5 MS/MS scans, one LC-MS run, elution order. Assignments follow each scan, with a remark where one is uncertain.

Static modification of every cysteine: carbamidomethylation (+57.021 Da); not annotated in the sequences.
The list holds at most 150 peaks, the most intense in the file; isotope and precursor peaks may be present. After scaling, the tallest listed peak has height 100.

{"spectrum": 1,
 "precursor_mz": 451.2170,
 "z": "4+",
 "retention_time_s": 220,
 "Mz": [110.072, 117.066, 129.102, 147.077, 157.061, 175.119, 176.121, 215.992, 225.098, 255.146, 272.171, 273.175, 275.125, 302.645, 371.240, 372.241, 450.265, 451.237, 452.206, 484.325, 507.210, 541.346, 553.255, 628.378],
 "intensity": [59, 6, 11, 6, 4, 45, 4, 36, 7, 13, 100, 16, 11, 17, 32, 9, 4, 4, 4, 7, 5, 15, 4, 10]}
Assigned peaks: nothing assigned
Likeliest peptide: unassigned

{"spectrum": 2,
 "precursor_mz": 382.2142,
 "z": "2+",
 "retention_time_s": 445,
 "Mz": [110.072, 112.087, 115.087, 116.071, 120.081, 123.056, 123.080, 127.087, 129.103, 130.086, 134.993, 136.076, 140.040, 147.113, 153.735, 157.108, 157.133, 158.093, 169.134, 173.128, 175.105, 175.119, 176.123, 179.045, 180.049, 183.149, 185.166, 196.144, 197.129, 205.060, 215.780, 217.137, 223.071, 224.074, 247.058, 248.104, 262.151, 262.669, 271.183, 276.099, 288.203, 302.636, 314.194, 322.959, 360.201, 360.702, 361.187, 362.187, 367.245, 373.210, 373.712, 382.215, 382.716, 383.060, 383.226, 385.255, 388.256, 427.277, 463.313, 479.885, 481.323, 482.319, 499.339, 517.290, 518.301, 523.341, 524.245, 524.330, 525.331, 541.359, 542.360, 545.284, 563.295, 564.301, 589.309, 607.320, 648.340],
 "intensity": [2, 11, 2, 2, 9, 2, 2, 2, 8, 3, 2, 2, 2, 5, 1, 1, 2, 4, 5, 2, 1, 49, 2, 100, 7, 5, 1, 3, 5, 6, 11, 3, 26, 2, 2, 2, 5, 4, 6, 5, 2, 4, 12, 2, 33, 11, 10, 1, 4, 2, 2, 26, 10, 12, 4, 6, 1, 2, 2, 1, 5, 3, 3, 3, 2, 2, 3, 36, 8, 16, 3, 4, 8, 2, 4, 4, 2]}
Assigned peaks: nothing assigned
Likeliest peptide: unidentified

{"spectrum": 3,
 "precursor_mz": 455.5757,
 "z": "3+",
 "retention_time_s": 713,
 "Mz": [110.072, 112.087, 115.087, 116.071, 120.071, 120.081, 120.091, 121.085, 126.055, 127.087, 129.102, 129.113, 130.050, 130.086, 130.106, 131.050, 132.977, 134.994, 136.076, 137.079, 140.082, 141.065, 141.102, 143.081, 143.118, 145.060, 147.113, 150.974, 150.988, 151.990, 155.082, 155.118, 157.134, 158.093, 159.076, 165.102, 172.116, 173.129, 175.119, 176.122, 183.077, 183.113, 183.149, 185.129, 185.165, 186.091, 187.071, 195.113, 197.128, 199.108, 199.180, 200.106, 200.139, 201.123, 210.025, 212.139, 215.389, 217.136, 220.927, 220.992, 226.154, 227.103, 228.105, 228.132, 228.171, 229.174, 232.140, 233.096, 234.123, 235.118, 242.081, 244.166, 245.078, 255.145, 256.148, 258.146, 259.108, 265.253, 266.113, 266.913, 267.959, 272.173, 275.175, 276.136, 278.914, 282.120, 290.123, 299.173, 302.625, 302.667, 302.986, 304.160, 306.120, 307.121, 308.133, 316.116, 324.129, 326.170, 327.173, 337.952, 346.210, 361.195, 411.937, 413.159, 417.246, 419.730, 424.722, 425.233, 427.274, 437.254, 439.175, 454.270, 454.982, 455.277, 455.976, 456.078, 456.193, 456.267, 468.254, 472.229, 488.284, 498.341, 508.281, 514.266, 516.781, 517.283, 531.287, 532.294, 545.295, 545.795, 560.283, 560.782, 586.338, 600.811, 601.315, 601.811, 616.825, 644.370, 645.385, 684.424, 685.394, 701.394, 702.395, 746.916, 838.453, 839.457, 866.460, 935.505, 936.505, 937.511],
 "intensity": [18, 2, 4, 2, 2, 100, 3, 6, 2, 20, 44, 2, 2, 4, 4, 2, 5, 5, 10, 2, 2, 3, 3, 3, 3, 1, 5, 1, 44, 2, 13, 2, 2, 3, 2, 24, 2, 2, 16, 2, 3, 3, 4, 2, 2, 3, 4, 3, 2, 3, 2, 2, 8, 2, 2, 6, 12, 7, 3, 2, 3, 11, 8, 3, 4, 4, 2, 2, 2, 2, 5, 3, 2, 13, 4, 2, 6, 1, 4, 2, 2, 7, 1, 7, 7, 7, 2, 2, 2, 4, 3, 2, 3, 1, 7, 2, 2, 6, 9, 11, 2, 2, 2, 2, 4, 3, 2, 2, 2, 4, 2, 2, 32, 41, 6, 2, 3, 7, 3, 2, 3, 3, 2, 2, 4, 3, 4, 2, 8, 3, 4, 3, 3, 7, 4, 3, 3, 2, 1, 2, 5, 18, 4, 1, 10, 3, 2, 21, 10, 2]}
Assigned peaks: nothing assigned
Likeliest peptide: none found

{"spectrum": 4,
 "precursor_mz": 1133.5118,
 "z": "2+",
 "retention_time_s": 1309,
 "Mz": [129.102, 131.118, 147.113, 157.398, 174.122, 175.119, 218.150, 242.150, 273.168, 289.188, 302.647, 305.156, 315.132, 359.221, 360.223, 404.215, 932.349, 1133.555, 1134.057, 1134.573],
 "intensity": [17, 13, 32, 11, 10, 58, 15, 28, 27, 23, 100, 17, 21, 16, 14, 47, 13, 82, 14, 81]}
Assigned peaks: nothing assigned
Likeliest peptide: no confident match

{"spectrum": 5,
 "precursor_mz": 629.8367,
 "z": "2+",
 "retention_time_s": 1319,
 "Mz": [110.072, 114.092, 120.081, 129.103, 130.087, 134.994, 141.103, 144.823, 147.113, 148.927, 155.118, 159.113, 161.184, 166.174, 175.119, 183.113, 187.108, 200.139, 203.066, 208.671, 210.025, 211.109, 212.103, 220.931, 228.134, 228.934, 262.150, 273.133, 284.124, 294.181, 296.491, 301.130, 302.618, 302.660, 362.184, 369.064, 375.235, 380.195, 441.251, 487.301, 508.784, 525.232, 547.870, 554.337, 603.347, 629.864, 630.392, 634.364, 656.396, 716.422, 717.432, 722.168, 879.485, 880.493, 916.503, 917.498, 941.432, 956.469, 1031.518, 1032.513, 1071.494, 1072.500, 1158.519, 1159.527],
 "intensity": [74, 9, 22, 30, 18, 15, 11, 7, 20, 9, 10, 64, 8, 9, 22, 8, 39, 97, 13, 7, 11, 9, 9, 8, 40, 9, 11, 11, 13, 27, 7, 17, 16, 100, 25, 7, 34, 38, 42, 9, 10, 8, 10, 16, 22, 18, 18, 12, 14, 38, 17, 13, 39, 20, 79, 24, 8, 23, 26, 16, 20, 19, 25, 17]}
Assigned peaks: nothing assigned
Likeliest peptide: not identified

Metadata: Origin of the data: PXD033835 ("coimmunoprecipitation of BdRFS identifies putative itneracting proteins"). The specimen is from Brachypodium distachyon. Digestion was done with trypsin. Fragmentation was carried out by HCD, with Q Exactive HF as the instrument.